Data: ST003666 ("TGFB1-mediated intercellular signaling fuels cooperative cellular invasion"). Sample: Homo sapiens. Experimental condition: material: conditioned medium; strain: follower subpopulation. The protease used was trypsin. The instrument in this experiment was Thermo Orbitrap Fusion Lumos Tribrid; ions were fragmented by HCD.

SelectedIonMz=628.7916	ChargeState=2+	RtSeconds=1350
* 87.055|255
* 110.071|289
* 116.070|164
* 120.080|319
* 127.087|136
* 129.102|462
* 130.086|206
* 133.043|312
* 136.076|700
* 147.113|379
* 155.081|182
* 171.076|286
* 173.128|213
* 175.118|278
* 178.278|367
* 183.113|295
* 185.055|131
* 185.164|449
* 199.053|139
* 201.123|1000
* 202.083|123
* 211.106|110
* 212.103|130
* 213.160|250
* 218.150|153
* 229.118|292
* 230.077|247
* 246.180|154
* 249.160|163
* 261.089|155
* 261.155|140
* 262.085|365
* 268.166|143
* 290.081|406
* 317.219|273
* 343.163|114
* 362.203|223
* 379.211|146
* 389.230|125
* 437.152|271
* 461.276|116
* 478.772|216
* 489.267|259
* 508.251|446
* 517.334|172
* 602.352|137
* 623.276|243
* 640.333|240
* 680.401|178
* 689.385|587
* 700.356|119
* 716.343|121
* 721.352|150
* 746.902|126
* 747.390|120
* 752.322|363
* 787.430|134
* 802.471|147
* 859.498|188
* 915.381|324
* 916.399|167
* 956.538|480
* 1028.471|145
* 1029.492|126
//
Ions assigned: 120.080 F immonium, 136.076 Y immonium, 175.118 y1, 201.123 a2, 211.106 b2-H2O, 229.118 b2, 379.211 y3, 508.251 y4, 623.276 y5, 752.322 y6, 915.381 y7, 1028.471 y8
Rank 1: EVLYEDEGFR 0.99
Bond coverage: 7 of 9; Organism: Homo sapiens; Neutral mass: 1255.569 Da; Cleavage: one end was not made by the enzyme; Residues the ladder does not order: E1-V2, G8-F9